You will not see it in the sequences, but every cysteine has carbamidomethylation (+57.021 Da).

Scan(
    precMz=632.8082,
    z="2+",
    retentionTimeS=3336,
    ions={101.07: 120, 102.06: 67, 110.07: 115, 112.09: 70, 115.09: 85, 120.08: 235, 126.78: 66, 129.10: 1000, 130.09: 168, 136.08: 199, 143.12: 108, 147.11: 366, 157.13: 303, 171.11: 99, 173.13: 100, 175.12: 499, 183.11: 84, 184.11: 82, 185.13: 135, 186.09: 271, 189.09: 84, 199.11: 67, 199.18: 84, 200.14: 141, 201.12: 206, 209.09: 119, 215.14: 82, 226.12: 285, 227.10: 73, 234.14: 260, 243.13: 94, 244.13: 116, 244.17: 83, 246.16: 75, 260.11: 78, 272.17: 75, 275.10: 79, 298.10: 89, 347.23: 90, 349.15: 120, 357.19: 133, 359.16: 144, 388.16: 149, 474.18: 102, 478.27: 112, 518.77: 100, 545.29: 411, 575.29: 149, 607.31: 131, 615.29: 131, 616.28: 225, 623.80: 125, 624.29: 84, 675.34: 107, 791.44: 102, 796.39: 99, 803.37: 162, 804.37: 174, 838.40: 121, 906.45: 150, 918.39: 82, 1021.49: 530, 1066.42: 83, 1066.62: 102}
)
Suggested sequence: DKDDAIEMLSK, probability 99%
PTMs: none
Molecular formula: C52H89N13O21S
Calculated monoisotopic mass: 1263.6017 Da
Explained intensity: 41%
Bonds covered: 9 of 10
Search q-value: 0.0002
Order not shown by the fragments: A5-I6
Peak annotations:
m/z 102.06: E immonium
m/z 129.10: y(1)-H2O
m/z 130.09: y(1)-NH3
m/z 147.11: y(1)
m/z 226.12: b(2)-H2O
m/z 227.10: b(2)-NH3
m/z 234.14: y(2)
m/z 244.13: b(2)
m/z 347.23: y(3)
m/z 359.16: b(3)
m/z 474.18: b(4)
m/z 478.27: y(4)
m/z 575.29: y(10)++
m/z 607.31: y(5)
m/z 623.80: parent-H2O++
m/z 624.29: parent-NH3++
m/z 791.44: y(7)
m/z 906.45: y(8)
m/z 918.39: b(8)
m/z 1021.49: y(9)

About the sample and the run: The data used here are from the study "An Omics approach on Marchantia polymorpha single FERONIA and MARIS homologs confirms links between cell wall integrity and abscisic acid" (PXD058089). Biological source: Marchantia polymorpha. Conditions of this sample: run type: fraction series; material: thallus with rhizoids; pooled conditions: Tak-1, Tak-2, Mpfer-1, Mpmri-1; extract: strong cation exchange fractionation; fraction: SCX fraction 6. Proteolysis: trypsin. Fragmentation was carried out by HCD, with Q Exactive Plus as the instrument.